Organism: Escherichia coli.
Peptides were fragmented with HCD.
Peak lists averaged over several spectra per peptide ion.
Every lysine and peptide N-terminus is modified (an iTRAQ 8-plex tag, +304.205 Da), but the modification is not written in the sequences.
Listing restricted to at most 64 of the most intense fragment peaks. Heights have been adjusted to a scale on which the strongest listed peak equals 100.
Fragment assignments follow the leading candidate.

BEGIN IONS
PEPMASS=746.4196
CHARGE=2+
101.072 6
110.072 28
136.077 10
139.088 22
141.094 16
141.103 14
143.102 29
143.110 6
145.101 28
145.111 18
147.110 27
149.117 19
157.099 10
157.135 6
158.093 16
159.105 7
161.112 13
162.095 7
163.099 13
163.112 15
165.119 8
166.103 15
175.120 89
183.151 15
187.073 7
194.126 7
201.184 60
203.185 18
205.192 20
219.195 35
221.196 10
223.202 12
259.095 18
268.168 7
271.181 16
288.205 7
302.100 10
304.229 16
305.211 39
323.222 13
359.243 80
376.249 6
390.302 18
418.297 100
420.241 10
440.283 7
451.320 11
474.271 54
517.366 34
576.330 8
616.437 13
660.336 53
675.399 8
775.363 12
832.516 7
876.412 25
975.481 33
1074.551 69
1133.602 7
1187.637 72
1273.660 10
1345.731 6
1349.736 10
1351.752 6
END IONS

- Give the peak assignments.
  175.120 (y1) | 288.205 (y2) | 359.243 (y3) | 474.271 (y4) | 660.336 (y6) | 775.363 (y7) | 876.412 (y8) | 975.481 (y9) | 1074.551 (y10) | 418.297 (b1) | 517.366 (b2) | 616.437 (b3) | 832.516 (b5) | 1133.602 (b8) | 158.093 (y1-NH3) | 271.181 (y2-NH3) | 390.302 (a1) | 187.073 (internal-DA) | 302.100 (internal-DAD) | 305.211 (tag ion)

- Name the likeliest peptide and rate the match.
  IVVTDADDALR - high

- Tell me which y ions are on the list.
  y1, y2, y3, y4, y6, y7, y8, y9 and y10.